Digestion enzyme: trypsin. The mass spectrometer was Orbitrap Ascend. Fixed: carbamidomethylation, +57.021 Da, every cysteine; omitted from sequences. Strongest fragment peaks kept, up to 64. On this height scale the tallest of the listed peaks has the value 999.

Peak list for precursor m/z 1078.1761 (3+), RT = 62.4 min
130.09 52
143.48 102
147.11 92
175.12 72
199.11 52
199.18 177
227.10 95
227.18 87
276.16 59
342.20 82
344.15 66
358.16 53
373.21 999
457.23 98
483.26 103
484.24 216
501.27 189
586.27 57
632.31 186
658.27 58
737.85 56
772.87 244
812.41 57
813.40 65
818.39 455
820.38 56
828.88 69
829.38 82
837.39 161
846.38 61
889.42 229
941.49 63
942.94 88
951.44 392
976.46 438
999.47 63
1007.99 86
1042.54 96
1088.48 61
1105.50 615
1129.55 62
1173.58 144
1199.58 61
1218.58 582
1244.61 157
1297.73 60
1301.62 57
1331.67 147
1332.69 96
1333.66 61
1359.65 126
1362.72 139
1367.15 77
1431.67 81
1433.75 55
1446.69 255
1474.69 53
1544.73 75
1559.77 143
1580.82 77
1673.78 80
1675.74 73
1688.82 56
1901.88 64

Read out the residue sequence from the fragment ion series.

Neutral precursor mass: 3231.506 Da, from m/z 1078.1761 at charge 3+.

y series, C-terminal end first, starting from the mass of water plus a proton (19.018):
y1 147.11: +128.09 = K
y2 276.16: +129.05 = E
y3 373.21: +97.05 = P
y4 501.27: +128.06 = Q
y5 632.31: +131.04 = M
y6 818.39: +186.08 = W
y7 889.42: +71.03 = A
y8 976.46: +87.04 = S
y9 1105.50: +129.04 = E
y10 1218.58: +113.08 = L/I
y11 1331.67: +113.09 = L/I
y12 1446.69: +115.02 = D
y13 1559.77: +113.08 = L/I
y14 1688.82: +129.05 = E
End of the y ladder to MH+: 1543.69 = a gap (residues unknown)

The b series goes from the N-terminus, and its starting value is a proton (1.007):
b2 227.18: +226.17 = maybe L/I + L/I
b3 342.20: +115.02 = D
b4 457.23: +115.03 = D
b ion 813.40: +356.17 = a gap (residues unknown)
b ion 941.49: +128.09 = K
b ion 1042.54: +101.05 = T
b ion 1173.58: +131.04 = M
b ion 1244.61: +71.03 = A
b ion 1359.65: +115.04 = D
b ion 1544.73: +185.08 = a gap, perhaps A + N, or G + Q
b ion 1673.78: +129.05 = E
b ion 1901.88: +228.10 = a gap, perhaps D + L/I, or E + V, or M + P, or N + N

Reading, N- to C-terminus: {226.17}DD{356.17}KTMAD{185.08}ELDLLESAWMQPEK (unresolved stretches are given as masses). L is written for L/I.

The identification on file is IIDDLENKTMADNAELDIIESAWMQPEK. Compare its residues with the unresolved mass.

226.17 = II (calculated 226.168)
356.17 = LEN (calculated 356.170)
185.08 = NA (calculated 185.080)
The whole peptide comes to 3231.532 Da, against 3231.506 measured.

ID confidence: highly likely, 90%
Peak identities:
- y1-NH3, 130.09
- y1, 147.11
- internal-PE-CO, 199.11
- a2, 199.18
- internal-PE, 227.10
- b2, 227.18
- y2, 276.16
- b3, 342.20
- internal-IDD, 344.15
- internal-DLE, 358.16
- y3, 373.21
- b4, 457.23
- y4-H2O, 483.26
- y4-NH3, 484.24
- y4, 501.27
- y5, 632.31
- b14 2+, 772.87
- b7, 813.40
- y6, 818.39
- b15-NH3 2+, 828.88
- b15-NH3 2+ M+1, 829.38
- b15 2+, 837.39
- y7, 889.42
- b8, 941.49
- b17-NH3 2+, 942.94
- b17 2+, 951.44
- y8, 976.46
- b18-NH3 2+, 999.47
- b18 2+, 1007.99
- b9, 1042.54
- y9, 1105.50
- b10, 1173.58
- b22-NH3 2+, 1199.58
- y10, 1218.58
- b11, 1244.61
- y11, 1331.67
- b12, 1359.65
- y12, 1446.69
- b14, 1544.73
- y13, 1559.77
- b15, 1673.78
- y14, 1688.82
- b17, 1901.88